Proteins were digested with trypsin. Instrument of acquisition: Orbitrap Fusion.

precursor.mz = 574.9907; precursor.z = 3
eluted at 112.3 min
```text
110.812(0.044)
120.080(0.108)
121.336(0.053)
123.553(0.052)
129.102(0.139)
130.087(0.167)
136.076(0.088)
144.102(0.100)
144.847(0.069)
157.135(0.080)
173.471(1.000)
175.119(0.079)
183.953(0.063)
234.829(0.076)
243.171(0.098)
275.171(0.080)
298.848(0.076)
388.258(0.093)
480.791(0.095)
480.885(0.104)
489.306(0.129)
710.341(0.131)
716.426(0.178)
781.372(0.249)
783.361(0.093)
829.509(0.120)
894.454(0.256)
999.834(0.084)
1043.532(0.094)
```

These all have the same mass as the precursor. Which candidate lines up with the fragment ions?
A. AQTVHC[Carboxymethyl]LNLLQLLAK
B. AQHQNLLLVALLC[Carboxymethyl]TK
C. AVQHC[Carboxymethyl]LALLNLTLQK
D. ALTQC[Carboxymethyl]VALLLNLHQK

C; AVQHC[Carboxymethyl]LALLNLTLQK. b and y ion matches: 0 for A, 0 for B, 8 for C and 1 for D.

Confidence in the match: firm
What each peak is:
275.17 y2+
388.26 y3+
489.31 y4+
716.43 y6+
829.51 y7+
710.34 b6+
781.37 b7+
894.45 b8+
129.10 y1-H2O+
130.09 y1-NH3+